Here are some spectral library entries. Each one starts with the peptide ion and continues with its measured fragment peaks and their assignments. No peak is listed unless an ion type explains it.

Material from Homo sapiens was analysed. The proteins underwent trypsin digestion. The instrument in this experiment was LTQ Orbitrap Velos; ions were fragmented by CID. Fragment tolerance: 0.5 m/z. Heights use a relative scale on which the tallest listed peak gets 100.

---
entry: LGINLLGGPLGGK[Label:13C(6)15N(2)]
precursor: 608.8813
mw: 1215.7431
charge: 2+
ms2:
  - [269.21, 12, "y3"]
  - [297.23, 5, "y7^2"]
  - [364.23, 6, "y4-H2O"]
  - [381.30, 16, "b4-NH3"]
  - [382.24, 10, "y4"]
  - [398.30, 17, "b4"]
  - [399.31, 6, "b4 M+1"]
  - [479.28, 15, "y5"]
  - [480.33, 6, "y5 M+1"]
  - [483.31, 9, "a5"]
  - [493.31, 6, "b5-H2O"]
  - [494.25, 25, "b5-NH3"]
  - [495.20, 10, "b5-NH3 M+1"]
  - [511.28, 23, "b5"]
  - [512.23, 8, "b5 M+1"]
  - [536.26, 34, "y6"]
  - [537.29, 11, "y6 M+1"]
  - [624.39, 7, "b6"]
  - [664.32, 6, "b7-NH3"]
  - [681.43, 6, "b7"]
  - [706.41, 100, "y8"]
  - [707.38, 41, "y8 M+1"]
  - [819.51, 20, "y9"]
  - [820.41, 11, "y9 M+1"]
  - [933.48, 34, "y10"]
  - [934.46, 12, "y10 M+1"]
Confidence: 99%